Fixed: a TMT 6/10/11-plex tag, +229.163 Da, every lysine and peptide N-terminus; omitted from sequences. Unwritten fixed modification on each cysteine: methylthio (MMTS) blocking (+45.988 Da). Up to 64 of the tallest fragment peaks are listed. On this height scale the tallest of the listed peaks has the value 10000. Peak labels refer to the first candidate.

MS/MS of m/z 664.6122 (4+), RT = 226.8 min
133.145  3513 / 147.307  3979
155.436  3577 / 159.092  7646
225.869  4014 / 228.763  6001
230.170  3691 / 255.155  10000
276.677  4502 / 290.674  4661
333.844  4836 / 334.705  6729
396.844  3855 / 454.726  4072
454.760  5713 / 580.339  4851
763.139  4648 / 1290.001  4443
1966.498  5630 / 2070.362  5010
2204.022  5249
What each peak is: y5 2+ (454.760) | b3 2+ (255.155) | b4 (580.339) | b4 2+ (290.674) | imm W (159.092) | tag ion (230.170)
Sequence: AHAAAQVDAWQQLQTFFHK [0.60] / something unlisted [0.40]
Precursor neutral mass: 2654.420 Da

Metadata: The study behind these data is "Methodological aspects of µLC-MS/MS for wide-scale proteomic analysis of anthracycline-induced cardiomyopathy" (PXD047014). The biological material was derived from Oryctolagus cuniculus. Experimental condition: strain: New Zealand White; material: left ventricular myocardium; tmt channels: daunorubicin-treated and saline control, 3 animals each. Digestion: trypsin. Setup: Q Exactive, HCD.